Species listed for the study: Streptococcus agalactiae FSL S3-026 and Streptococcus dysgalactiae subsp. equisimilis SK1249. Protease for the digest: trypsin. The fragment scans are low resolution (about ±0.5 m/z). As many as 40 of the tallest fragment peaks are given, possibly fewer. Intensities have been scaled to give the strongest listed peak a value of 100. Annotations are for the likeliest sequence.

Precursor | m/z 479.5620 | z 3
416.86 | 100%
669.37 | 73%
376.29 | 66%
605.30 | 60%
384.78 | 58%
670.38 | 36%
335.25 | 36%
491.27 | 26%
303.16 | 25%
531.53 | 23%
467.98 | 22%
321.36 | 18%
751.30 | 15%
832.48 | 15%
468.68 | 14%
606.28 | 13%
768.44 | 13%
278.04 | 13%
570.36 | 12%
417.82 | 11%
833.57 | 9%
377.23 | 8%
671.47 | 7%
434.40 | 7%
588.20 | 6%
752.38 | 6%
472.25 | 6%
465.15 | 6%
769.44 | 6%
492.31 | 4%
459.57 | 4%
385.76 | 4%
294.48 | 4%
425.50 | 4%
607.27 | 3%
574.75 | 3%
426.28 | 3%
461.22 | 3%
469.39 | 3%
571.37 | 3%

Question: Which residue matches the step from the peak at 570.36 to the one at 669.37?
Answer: The spacing comes out at 99.01. That corresponds to valine (V), residue mass 99.07.

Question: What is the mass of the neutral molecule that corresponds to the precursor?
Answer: 1435.664 Da, the result of (m/z minus 1.00728) times 3.

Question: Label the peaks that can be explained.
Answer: 376.29 is y3 +SNR | 491.27 is y4 +D | 605.30 is y5 +N | 303.16 is y5++ | 768.44 is y6 +Y | 384.78 is y6++ | 434.40 is y7++ +V | 570.36 is b4 | 669.37 is b5 +V | 335.25 is b5++ | 832.48 is b6 +Y | 416.86 is b6++ | 531.53 is b8++ +ND | 574.75 is b9++ +S | 377.23 is y3 M+1 | 492.31 is y4 M+1 | 571.37 is b4 M+1 | 606.28 is y5 M+1 | 670.38 is b5 M+1 | 769.44 is y6 M+1 | 833.57 is b6 M+1

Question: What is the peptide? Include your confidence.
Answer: HFVWVYNDSNR (high, 99%)

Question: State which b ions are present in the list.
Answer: b4, b5, b6, b8 and b9.

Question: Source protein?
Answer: Efflux RND transporter periplasmic adaptor subunit (C4618_03815, A0A7Z6RCV8, Streptococcus agalactiae), residues 344 to 354 (not unique: other genes encoding it, 3).

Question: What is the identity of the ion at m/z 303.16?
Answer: The ion y5++ gives the peak at m/z 303.16; it corresponds to the last 5 residues (NDSNR), charge 2+.

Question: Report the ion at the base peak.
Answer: That's b6++ at m/z 416.86, in other words the first 6 residues (HFVWVY), charge 2+.